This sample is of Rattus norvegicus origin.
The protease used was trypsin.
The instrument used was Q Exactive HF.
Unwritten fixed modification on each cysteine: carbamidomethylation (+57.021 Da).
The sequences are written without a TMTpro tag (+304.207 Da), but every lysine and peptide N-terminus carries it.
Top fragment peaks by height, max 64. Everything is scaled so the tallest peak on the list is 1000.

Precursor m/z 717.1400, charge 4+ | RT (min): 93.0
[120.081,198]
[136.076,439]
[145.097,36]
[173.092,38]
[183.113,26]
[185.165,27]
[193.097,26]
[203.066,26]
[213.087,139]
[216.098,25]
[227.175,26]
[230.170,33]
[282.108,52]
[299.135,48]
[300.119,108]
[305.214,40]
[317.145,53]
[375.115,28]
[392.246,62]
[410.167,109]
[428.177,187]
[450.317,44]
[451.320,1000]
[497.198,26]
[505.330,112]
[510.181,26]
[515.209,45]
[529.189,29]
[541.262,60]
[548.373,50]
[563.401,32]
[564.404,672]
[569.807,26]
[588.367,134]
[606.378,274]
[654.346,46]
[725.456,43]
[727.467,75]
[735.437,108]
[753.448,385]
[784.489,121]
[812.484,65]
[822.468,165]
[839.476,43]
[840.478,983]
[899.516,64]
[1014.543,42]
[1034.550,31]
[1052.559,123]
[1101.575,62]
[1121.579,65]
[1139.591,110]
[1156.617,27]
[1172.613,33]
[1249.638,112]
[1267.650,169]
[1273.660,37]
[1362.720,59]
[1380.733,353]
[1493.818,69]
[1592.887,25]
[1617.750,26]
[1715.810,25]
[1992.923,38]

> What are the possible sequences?
  SLTFSPDSQLLVTASDDGYIK [99%]

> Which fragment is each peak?
451.320 is y1 +K, 564.404 is y2 +I, 727.467 is y3 +Y, 784.489 is y4 +G, 899.516 is y5 +D, 1014.543 is y6 +D, 1101.575 is y7 +S, 1172.613 is y8 +A, 1273.660 is y9 +T, 392.246 is b1 +S, 505.330 is b2 +L, 606.378 is b3 +T, 753.448 is b4 +F, 840.478 is b5 +S, 1052.559 is b7 +PD, 1139.591 is b8 +S, 1267.650 is b9 +Q, 1380.733 is b10 +L, 1493.818 is b11 +L, 1592.887 is b12 +V, 588.367 is b3-H2O, 735.437 is b4-H2O, 822.468 is b5-H2O, 1034.550 is b7-H2O, 1121.579 is b8-H2O, 1249.638 is b9-H2O, 1362.720 is b10-H2O, 725.456 is a4, 812.484 is a5, 145.097 is internal TA-CO, 173.092 is internal TA, 203.066 is internal DS, 213.087 is internal PD, 216.098 is internal SQ, 227.175 is internal LL, 282.108 is internal SPD-H2O, 300.119 is internal SPD, 375.115 is internal SDDG, 428.177 is internal PDSQ, 541.262 is internal PDSQL, 654.346 is internal PDSQLL, 120.081 is imm. F, 136.076 is imm. Y, 305.214 is tag ion

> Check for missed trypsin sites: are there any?
Missed cleavages: none.